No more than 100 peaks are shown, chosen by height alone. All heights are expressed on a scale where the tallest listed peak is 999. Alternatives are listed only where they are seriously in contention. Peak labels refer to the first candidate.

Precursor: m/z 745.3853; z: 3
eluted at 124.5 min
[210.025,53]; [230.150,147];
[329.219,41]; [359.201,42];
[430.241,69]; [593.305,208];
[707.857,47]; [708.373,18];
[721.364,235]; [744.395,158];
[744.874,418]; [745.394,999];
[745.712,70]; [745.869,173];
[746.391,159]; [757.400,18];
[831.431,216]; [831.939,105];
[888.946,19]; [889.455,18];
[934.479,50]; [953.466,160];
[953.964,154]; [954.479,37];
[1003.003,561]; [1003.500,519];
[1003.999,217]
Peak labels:
y3: 359.201
y4: 430.241
y5: 593.305
y6: 721.364
y8: 934.479
y14 2+: 831.431
y15 2+: 888.946
y16 2+: 953.466
y17 2+: 1003.003
b2: 230.150
b3: 329.219
b12 2+: 707.857
b13 2+: 757.400
y14 2+ M+1: 831.939
y15 2+ M+1: 889.455
y16 2+ M+1: 953.964
y17 2+ M+1: 1003.500
y17 2+ M+2: 1003.999
Hits:
1) TKVEDTRELLDNVQYAPSR (confidence 99%)
Elemental formula: C95H156N28O34
Theoretical neutral mass: 2233.1339 Da
Error: +0.1 ppm
Intensity explained: 58%
Backbone bonds with an ion: 10 of 18
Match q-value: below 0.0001
From protein: DNA polymerase III subunit gamma/tau (dnaX, Q88F30)
Location: 99-117
Order taken from the database: T1-K2, T6-D11, P17-R19

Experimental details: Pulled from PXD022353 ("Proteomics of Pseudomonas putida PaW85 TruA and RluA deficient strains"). The sample originates from Pseudomonas putida KT2440. Recorded for this sample: strain: PaW85 (KT2440 isogenic); material: whole cells; genotype: wild type; medium: M9 glucose + casamino acids; time: mid-log phase. Digested with trypsin. The instrument was LTQ Orbitrap XL.